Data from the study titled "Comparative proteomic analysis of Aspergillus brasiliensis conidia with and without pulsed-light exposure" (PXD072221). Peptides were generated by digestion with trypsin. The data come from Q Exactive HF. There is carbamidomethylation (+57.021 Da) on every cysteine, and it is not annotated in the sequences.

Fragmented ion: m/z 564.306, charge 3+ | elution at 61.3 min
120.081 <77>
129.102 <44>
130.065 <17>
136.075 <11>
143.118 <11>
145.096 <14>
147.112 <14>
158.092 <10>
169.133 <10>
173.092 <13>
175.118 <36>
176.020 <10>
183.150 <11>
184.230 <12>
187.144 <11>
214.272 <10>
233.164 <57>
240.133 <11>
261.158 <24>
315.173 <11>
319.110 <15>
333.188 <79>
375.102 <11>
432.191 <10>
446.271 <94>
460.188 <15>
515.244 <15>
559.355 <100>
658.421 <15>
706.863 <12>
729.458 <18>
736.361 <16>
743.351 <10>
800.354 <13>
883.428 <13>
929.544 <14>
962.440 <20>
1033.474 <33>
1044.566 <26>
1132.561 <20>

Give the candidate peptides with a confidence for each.
LFEEKDAEAVILGTR (secure, 99%)

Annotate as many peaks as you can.
m/z 559.36: y5
m/z 446.27: y4
m/z 333.19: y3
m/z 120.08: imm(F)
m/z 233.16: a2
m/z 175.12: y1
m/z 1033.47: b9
m/z 1044.57: y10
m/z 261.16: b2
m/z 1132.56: b10
m/z 962.44: b8
m/z 729.46: y7
m/z 658.42: y6
m/z 929.54: y9
m/z 706.86: y13-H2O²⁺
m/z 315.17: y3-H2O
m/z 158.09: y1-NH3

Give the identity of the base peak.
At m/z 559.355: y5, corresponding to the last 5 residues (ILGTR), charge 1+.

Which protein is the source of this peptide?
Mannose-1-phosphate guanyltransferase (ASPBRDRAFT_244258, A0A1L9V148), residues 142 to 156.

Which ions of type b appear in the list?
b2, b8, b9 and b10.

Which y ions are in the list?
y1, y3, y4, y5, y6, y7, y9 and y10.